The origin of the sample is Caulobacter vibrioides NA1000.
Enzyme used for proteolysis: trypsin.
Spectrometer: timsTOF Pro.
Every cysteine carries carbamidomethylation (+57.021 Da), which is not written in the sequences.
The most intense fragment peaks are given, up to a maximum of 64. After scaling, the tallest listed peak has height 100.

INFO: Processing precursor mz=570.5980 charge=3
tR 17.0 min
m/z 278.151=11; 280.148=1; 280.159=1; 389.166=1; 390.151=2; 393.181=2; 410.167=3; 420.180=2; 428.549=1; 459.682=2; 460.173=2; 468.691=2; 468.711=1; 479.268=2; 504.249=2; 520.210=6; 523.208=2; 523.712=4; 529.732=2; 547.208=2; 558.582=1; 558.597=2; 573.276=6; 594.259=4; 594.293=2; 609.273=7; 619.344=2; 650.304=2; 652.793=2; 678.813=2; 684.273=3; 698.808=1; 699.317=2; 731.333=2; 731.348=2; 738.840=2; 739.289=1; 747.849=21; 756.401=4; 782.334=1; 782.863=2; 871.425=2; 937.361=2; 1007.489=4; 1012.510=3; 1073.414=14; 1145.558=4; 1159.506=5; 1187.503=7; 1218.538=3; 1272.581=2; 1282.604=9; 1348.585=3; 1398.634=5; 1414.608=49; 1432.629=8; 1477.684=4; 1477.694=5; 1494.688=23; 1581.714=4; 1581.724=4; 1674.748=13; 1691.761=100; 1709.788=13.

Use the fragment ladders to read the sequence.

Precursor (3+) at m/z 570.5980: neutral mass 1708.772 Da.

The y-ion series, read from the C-terminus, with a start of 19.018 (water plus a proton):
y2 278.151: +259.133 = a gap (could be K + M, in either order)
y3 393.181: +115.030 = D
y5 619.344: +226.163 = a gap consistent with L/I + L/I
y6 756.401: +137.057 = H
y7 871.425: +115.024 = D
y9 1145.558: +274.133 = a gap consistent with H + H
y10 1282.604: +137.046 = H
y12 1494.688: +212.084 = a gap (could be D + P, in either order)
y13 1581.724: +87.036 = S
Subtract the last y ion from the whole peptide (MH+): 128.06 = Q

So far the sequence reads QS{212.084}H{274.133}DH{226.163}D{259.133}, with masses in place of the unread parts.

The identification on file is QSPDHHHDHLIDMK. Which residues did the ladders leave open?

212.084: PD, 212.080 by calculation
274.133: HH, 274.118 by calculation
226.163: LI, 226.168 by calculation
259.133: MK, 259.135 by calculation
The whole peptide comes to 1708.774 Da, against 1708.772 measured.

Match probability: 99%
Peak assignments: y2 (278.15); y3 (393.18); y5 (619.34); y6 (756.40); y7 (871.43); y9 (1145.56); y9 2+ (573.28); y10 (1282.60); y11 2+ (699.32); y12 (1494.69); y12 2+ (747.85); y13 (1581.72); b7 2+ (420.18); b12 (1432.63); b13 2+ (782.33); y12-NH3 (1477.68); y12-H2O 2+ (738.84); y13-NH3 2+ (782.86); b4-H2O (410.17); b6-H2O (684.27); b8-NH3 (937.36); b8-H2O 2+ (468.69); b9-H2O (1073.41); b10-NH3 (1187.50); b10-NH3 2+ (594.26); b11-H2O 2+ (650.30); b12-H2O (1414.61); internal DHH (390.15); internal PDHHHD (739.29)